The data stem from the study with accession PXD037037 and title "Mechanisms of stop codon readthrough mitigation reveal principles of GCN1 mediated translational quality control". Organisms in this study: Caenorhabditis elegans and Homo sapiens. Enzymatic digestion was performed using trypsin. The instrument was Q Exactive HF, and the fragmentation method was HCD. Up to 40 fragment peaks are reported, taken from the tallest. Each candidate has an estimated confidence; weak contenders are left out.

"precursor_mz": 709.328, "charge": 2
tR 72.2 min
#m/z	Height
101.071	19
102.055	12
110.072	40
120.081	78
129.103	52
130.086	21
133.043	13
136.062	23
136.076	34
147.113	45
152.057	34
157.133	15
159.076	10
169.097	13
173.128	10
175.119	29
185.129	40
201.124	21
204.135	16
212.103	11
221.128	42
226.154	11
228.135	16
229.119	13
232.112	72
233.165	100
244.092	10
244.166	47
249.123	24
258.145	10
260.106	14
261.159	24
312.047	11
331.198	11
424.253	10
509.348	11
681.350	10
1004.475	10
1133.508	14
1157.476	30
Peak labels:
a2: 233.17
imm(F): 120.08
y1-H2O: 129.10
y1: 147.11
imm(Y): 136.08
y11: 1157.48
b2: 261.16
y1-NH3: 130.09
y2: 204.14
imm(C(cam)): 133.04
y6: 681.35
ISG internal: 258.15
Best hit: FISGN[Deamidated]GC[Carbamidomethyl]YSNIGK
Estimated confidence: low
Neutral mass: 1416.641 Da